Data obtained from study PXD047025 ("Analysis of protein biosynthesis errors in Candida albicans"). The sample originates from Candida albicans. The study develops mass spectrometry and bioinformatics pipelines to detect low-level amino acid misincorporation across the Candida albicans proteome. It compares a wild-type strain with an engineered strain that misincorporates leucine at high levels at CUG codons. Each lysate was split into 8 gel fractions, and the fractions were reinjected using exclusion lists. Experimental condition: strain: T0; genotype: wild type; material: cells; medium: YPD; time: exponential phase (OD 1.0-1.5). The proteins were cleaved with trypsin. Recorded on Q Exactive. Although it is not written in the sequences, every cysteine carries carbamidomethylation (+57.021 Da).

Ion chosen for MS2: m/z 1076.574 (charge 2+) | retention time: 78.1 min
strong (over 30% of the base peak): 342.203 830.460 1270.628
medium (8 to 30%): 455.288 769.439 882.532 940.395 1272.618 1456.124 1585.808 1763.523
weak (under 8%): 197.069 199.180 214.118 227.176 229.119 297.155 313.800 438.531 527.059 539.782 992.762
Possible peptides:
1. LIDLISNLPNNDPSLSDLAK, probability 90%
Chemical formula: C94H158N24O33 | Calculated mass: 2151.1423 Da | Explained intensity: 70% | Bond coverage: 5 of 19 | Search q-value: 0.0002 | Protein match: Golgi to ER traffic protein 4 (CAALFM_C502210WA, A0A1D8PND7) | Protein positions: 91-110 | Protein's organism: Candida albicans | Measured neutral mass: 2151.133 Da
Assignments:
- 199.180: a2+
- 227.176: b2+
- 229.119: ID internal
- 342.203: b3+
- 455.288: b4+
- 830.460: y8+
- 882.532: b8+
- 1270.628: y12+